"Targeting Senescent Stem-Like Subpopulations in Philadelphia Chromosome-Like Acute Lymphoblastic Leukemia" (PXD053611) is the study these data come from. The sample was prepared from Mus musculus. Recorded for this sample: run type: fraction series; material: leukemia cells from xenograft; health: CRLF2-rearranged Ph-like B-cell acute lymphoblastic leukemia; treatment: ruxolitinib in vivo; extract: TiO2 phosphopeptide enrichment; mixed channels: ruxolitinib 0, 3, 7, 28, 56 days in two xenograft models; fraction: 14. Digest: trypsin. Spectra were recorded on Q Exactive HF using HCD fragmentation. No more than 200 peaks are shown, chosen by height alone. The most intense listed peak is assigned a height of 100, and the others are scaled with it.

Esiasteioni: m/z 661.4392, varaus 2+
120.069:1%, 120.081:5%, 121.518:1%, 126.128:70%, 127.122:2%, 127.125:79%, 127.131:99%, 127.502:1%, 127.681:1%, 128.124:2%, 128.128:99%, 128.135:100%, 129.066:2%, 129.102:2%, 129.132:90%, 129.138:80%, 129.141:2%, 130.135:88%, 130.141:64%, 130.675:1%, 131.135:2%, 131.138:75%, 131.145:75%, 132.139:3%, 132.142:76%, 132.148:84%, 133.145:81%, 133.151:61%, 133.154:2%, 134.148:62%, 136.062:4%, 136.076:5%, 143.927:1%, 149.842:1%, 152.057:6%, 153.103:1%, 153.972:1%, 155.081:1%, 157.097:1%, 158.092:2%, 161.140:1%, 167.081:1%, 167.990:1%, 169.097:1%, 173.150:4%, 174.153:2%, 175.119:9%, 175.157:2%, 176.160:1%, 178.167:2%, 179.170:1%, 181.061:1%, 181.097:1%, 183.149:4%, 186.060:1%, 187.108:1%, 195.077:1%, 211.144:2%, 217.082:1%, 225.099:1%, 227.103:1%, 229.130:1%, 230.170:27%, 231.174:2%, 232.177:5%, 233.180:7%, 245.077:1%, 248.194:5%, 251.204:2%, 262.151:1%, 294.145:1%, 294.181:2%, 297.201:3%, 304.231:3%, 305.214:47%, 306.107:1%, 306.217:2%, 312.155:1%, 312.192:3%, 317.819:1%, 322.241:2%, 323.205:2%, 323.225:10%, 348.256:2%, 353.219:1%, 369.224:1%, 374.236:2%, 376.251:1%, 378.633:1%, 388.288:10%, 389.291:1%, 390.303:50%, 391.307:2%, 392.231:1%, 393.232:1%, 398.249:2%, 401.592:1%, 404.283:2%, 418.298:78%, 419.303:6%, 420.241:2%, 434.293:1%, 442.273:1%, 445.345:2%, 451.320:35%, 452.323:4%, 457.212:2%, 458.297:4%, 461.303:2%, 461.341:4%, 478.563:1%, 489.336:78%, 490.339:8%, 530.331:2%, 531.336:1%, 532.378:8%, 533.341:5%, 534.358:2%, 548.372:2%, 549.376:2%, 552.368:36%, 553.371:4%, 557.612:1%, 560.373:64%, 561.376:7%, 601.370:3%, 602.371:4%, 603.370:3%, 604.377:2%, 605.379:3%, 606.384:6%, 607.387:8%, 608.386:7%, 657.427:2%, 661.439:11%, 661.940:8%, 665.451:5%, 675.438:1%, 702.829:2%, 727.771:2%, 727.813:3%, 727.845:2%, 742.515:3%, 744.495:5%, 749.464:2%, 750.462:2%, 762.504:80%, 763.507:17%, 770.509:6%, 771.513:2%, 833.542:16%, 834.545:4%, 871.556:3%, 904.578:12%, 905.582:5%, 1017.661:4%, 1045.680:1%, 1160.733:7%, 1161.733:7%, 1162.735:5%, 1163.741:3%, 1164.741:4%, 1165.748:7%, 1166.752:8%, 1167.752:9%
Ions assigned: 451.320 = y1+ +K[TMTpro], 552.368 = y2+ +T, 665.451 = y3+ +L, 762.504 = y4+ +P, 833.542 = y5+ +A, 376.251 = b1+ +[TMTpro]-A, 489.336 = b2+ +L, 560.373 = b3+ +A, 657.427 = b4+ +P, 770.509 = b5+ +L, 871.556 = b6+ +T, 434.293 = y1-NH3+, 534.358 = y2-H2O+, 744.495 = y4-H2O+, 348.256 = a1+, 461.341 = a2+, 532.378 = a3+, 742.515 = a5+, 661.439 = precursor++, 169.097 = internal AP, 183.149 = internal PL-CO, 211.144 = internal PL, 294.181 = internal PLT-H2O, 312.192 = internal PLT, 305.214 = tag ion, 126.128 = reporter, 127.122 = reporter, 127.125 = reporter, 127.131 = reporter, 128.124 = reporter, 128.128 = reporter, 128.135 = reporter, 129.132 = reporter, 129.138 = reporter, 129.141 = reporter, 130.135 = reporter, 130.141 = reporter, 131.135 = reporter, 131.138 = reporter, 131.145 = reporter, 132.139 = reporter, 132.142 = reporter, 132.148 = reporter, 133.145 = reporter, 133.151 = reporter, 133.154 = reporter, 134.148 = reporter, 306.217 = tag ion iso1, 452.323 = y1+ iso1, 490.339 = b2+ iso1, 553.371 = y2+ iso1, 561.376 = b3+ iso1, 661.940 = precursor++ iso1, 763.507 = y4+ iso1, 771.513 = b5+ iso1, 834.545 = y5+ iso1
Candidates:
#1 [TMTpro]-ALAPLTK[TMTpro], 0.55
#2 [TMTpro]-AALPLTK[TMTpro], 0.15
#3 none of these, 0.30
Two adjacent residues could be the other way round.
Measured neutral mass: 1320.864 Da